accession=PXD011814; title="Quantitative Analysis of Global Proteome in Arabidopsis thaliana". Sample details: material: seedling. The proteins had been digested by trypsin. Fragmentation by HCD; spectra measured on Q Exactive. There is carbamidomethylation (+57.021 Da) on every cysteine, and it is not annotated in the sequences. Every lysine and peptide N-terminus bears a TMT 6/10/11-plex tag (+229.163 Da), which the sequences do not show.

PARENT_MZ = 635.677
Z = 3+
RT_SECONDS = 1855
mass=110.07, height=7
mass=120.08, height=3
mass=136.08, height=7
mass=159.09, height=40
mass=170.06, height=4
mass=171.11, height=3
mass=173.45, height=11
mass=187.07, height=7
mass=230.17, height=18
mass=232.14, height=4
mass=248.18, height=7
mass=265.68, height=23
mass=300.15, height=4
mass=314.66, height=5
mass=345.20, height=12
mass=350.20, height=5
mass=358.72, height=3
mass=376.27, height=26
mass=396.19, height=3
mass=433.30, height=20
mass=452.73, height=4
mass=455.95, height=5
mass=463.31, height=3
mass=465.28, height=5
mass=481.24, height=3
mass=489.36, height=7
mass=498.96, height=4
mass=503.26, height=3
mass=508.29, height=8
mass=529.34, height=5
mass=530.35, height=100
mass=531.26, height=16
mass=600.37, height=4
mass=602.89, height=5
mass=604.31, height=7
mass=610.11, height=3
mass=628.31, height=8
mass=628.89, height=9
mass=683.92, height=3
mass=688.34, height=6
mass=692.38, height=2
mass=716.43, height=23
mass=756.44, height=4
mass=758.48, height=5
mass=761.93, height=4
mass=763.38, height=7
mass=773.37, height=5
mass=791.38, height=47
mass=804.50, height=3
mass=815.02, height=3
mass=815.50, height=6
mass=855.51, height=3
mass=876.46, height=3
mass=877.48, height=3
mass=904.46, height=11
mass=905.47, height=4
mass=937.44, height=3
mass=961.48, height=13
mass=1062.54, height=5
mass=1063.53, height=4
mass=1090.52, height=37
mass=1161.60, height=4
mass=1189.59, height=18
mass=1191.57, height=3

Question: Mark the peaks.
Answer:
- 376.27: y1+
- 433.30: y2+
- 530.35: y3+
- 265.68: y3++
- 716.43: y4+
- 358.72: y4++
- 815.50: y5+
- 345.20: b1+
- 531.26: b3+
- 628.31: b4+
- 791.38: b5+
- 904.46: b6+
- 961.48: b7+
- 1090.52: b8+
- 1189.59: b9+
- 350.20: y4-NH3++
- 773.37: b5-H2O+
- 503.26: a3+
- 763.38: a5+
- 876.46: a6+
- 1161.60: a9+
- 171.11: int LG
- 187.07: int GE
- 136.08: imm. Y
- 159.09: imm. W
- 230.17: tag ion

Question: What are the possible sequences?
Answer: N[+0.9840]GEPYLGEVWPGK [secure]

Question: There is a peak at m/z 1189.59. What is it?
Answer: Assignment for m/z 1189.59: b9+, i.e. the first 9 residues (NGEPYLGEV), charge 1+.